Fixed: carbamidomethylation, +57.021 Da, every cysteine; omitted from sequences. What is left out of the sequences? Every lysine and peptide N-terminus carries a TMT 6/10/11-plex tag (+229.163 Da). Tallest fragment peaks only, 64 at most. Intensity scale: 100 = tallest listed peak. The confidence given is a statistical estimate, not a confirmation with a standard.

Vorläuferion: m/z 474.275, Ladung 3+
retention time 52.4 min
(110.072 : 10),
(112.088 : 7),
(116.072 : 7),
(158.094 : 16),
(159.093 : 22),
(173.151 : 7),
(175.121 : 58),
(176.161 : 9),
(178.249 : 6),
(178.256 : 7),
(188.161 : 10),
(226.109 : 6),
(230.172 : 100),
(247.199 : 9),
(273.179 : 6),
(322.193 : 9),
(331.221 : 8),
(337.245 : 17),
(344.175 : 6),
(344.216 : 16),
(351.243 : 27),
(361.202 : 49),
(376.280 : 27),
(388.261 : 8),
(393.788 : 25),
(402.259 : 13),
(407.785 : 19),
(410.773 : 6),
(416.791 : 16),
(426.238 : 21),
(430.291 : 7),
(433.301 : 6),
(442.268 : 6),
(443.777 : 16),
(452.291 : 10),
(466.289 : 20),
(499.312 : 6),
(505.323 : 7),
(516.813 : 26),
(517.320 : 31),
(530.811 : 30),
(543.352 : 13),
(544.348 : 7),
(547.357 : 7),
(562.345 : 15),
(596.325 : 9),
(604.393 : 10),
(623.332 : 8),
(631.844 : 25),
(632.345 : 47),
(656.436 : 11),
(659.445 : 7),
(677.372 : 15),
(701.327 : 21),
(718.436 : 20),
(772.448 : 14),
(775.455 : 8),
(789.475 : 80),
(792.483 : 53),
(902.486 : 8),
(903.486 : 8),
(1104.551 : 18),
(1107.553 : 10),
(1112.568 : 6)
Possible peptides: {"SKEQEWR": "95%"}
Modifications: only the fixed ones
Theoretical neutral mass: 1419.7876 Da
Matched intensity: 28%
Bond coverage: 4 of 6
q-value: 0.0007
Neutral mass: 1419.803 Da
Annotation: 175.121 = y1; 361.202 = y2; 402.259 = b3++; 466.289 = b4++; 530.811 = b5++; 158.094 = y1-NH3; 344.175 = y2-NH3; 112.088 = imm(R-NH3); 159.093 = imm(W); 230.172 = intact tag

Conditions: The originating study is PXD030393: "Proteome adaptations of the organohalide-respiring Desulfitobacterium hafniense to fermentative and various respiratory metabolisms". This sample is of Desulfitobacterium hafniense DCB-2 origin. Sample conditions: strain: DCB-2; material: cells; extract: OFF-Gel peptide fraction; fraction: 07. Digestion protease: trypsin. Fragmentation: HCD; instrument: Orbitrap Fusion Lumos.